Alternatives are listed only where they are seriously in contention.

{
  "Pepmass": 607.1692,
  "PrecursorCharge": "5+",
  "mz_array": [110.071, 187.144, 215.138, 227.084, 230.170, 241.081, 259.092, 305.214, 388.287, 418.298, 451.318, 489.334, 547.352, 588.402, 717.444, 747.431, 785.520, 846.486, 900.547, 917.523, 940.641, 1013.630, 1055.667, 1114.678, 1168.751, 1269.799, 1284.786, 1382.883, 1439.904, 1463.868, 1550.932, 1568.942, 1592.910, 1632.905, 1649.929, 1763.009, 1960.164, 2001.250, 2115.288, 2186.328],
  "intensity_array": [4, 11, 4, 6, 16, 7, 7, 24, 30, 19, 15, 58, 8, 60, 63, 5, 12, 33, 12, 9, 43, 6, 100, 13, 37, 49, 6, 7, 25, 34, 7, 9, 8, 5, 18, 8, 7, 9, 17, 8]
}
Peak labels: [(187.14, "internal LT-CO"), (215.14, "internal LT"), (241.08, "internal EE-H2O"), (259.09, "internal EE"), (305.21, "cleaved tag"), (418.30, "b1"), (451.32, "y1"), (489.33, "b2"), (547.35, "internal NK(tmtpro)"), (588.40, "b3"), (717.44, "b4"), (747.43, "internal EANK(tmtpro)"), (846.49, "b5"), (917.52, "b6"), (940.64, "y3"), (1055.67, "y4"), (1168.75, "y5"), (1269.80, "y6"), (1382.88, "y7"), (1439.90, "y8"), (1463.87, "b8"), (1550.93, "y9-H2O"), (1568.94, "y9"), (1592.91, "b9"), (1632.91, "b10-NH3"), (1649.93, "b10"), (1763.01, "b11"), (2001.25, "y10"), (2115.29, "y11"), (2186.33, "y12")]
Top candidate: (tmtpro)-LAVEEANK(tmtpro)EGLTIDGK(tmtpro)K(tmtpro) (prob. 99%)
Modified residues: a TMTpro tag on the N-terminus, a TMTpro tag on K8, a TMTpro tag on K16 and a TMTpro tag on K17
Formula: C110[13C]28H235N25[15N]8O40
Monoisotopic mass: 3030.8071 Da
Error: +0.8 ppm
Intensity explained: 86%
Neutral mass: 3030.810 Da

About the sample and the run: The digesting enzyme was trypsin. Spectrometer: Orbitrap Exploris 480. Processing: isotope clusters collapsed and converted to charge 1; other peaks left as measured.